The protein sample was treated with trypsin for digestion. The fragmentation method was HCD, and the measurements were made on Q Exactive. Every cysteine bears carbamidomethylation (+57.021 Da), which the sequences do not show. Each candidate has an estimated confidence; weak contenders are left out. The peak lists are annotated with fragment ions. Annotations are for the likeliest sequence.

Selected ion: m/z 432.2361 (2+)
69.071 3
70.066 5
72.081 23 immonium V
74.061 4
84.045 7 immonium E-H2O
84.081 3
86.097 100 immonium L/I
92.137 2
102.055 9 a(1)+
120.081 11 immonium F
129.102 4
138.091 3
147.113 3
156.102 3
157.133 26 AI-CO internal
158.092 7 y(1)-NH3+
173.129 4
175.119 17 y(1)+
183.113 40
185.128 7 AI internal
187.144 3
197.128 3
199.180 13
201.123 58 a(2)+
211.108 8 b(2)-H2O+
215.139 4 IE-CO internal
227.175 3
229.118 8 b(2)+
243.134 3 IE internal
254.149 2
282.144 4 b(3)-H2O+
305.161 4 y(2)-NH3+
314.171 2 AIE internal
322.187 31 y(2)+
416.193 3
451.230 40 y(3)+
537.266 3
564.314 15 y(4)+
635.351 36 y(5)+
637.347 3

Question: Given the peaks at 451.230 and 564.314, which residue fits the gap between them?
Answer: The two peaks differ by 113.084; this matches leucine or isoleucine (L/I), residue mass 113.084.

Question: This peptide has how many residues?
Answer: The peptide is 7 residues long.

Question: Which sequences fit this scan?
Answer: EVAIEFR 98%

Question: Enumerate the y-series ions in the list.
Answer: y1, y2, y3, y4 and y5.

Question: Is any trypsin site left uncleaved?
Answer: No missed cleavages.

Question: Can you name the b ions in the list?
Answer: b2.